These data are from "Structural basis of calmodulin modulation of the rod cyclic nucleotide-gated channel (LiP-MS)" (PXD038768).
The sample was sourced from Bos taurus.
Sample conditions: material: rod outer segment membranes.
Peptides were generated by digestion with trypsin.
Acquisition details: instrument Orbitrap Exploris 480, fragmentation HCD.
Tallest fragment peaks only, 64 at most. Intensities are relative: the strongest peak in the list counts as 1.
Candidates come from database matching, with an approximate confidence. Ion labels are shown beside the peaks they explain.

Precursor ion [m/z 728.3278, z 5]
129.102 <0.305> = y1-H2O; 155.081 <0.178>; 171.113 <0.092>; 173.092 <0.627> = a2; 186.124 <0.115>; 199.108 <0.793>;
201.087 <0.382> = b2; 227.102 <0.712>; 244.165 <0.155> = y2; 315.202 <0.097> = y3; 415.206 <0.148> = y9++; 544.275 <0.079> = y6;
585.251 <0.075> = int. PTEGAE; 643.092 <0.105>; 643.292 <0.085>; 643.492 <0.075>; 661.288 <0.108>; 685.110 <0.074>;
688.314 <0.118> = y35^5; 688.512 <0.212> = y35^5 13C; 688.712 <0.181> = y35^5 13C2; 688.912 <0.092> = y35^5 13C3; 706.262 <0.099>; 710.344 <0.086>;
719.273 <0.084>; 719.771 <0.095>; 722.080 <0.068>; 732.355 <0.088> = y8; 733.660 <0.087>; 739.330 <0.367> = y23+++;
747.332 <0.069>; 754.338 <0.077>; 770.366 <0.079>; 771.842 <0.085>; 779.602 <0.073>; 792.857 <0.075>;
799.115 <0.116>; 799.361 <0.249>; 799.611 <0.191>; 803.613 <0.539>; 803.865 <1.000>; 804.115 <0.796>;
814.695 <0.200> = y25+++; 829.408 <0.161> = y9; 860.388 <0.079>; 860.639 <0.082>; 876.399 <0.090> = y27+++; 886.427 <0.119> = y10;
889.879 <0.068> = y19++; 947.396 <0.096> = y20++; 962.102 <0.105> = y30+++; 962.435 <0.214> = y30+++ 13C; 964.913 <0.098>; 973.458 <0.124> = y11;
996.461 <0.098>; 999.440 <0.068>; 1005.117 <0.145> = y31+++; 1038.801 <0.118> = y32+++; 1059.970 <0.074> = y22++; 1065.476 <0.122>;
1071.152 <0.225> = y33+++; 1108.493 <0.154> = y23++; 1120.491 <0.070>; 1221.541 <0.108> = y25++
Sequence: AEPEPTEGAEGKPEPPKDAEQEPAAASGPSTGGDAPK with a calcium ion in place of two protons (+37.947 Da) (unlocalised) [fairly high]
Taxon: Bos taurus; Observed mass: 3636.603 Da